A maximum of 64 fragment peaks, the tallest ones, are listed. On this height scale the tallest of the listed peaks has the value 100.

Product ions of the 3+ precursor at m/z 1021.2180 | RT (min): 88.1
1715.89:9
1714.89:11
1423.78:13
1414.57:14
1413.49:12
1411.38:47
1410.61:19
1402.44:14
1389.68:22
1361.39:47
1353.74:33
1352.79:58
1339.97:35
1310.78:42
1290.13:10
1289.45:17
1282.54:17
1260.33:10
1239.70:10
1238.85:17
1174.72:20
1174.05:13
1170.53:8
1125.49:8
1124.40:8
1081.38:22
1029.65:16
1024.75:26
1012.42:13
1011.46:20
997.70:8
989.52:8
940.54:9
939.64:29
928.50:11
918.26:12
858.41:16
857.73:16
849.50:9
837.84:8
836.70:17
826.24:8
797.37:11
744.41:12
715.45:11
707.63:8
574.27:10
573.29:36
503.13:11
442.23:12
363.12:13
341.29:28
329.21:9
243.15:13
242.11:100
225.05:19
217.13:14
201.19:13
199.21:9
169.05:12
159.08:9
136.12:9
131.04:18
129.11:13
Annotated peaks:
* 573.29 = y5
* 744.41 = y6 +K(carb)
* 928.50 = y8 +AI
* 1029.65 = y9 +T
* 1352.79 = y12 +PLL
* 1423.78 = y13 +A
* 1714.89 = y16 +PGH
* 858.41 = y16 2+
* 939.64 = y17 2+ +Y
* 1024.75 = y19 2+ +GI
* 1081.38 = y20 2+ +L
* 1174.05 = y22 2+ +GE
* 1238.85 = y23 2+ +E
* 826.24 = y23 3+
* 1282.54 = y24 2+ +S
* 1310.78 = y25 2+ +G
* 1361.39 = y26 2+ +T
* 1410.61 = y27 2+ +V
* 242.11 = b2 +IQ
* 341.29 = b3 +V
* 442.23 = b4 +T
* 715.45 = b7 +GSE
* 225.05 = b2-NH3
* 997.70 = b10-NH3
* 136.12 = immonium Y
* 574.27 = y5 13C
* 1353.74 = y12 13C
* 1715.89 = y16 13C
Candidate: IQVTGSEGELGIYPGHAPLLTAIK(carb)PGMIR
Confidence: 0.85
Chemical formula: C137H225N37O40S
Calculated mass: 3060.6430 Da
Mass error: -3.5 ppm
Matched intensity: 57%
Cleavages seen: 16 of 28
Neutral mass: 3060.632 Da
Stretches of unproven order: I1-Q2, G8-E9, G11-I12, P14-H16, P18-L20, A22-I23, P25-R29

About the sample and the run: Peptides were produced with trypsin as the protease. Precursors were fragmented using HCD; instrument: Orbitrap Fusion. Fragment masses are of low resolution, good to about 0.5 m/z.